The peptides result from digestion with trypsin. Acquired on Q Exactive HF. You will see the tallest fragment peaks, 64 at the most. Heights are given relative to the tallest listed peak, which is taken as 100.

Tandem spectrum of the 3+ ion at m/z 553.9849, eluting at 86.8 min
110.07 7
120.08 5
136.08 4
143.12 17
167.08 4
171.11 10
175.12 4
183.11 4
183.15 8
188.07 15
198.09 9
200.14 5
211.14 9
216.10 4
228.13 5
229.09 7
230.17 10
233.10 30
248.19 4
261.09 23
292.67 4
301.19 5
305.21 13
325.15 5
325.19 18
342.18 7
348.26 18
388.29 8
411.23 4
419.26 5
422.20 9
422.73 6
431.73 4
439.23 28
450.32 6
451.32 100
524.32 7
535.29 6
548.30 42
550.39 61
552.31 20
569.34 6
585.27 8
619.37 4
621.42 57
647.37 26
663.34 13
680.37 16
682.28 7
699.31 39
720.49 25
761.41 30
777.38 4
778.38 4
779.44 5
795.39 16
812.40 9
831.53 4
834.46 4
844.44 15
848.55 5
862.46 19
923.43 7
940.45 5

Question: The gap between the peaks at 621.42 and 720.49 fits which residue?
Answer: With a residue mass of 99.07, valine (V) matches the gap of 99.07.

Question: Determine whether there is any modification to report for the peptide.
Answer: Yes, it bears a TMTpro tag on K12.

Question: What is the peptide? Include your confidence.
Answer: MEPLNNLQVAVK[TMTpro] - 99%

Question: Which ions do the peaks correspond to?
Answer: {"143.12": "internal VA-CO", "171.11": "internal VA", "183.15": "internal PL-CO", "200.14": "internal LN-CO", "211.14": "internal PL", "228.13": "internal LN", "229.09": "internal NN", "233.10": "a2", "261.09": "b2", "305.21": "intact tag", "325.19": "internal PLN", "342.18": "internal LNN", "439.23": "internal PLNN", "451.32": "y1", "550.39": "y2", "552.31": "internal PLNNL", "585.27": "b5", "621.42": "y3", "680.37": "internal PLNNLQ", "682.28": "b6-NH3", "699.31": "b6", "720.49": "y4", "812.40": "b7", "831.53": "y5-NH3", "848.55": "y5", "923.43": "b8-NH3", "940.45": "b8"}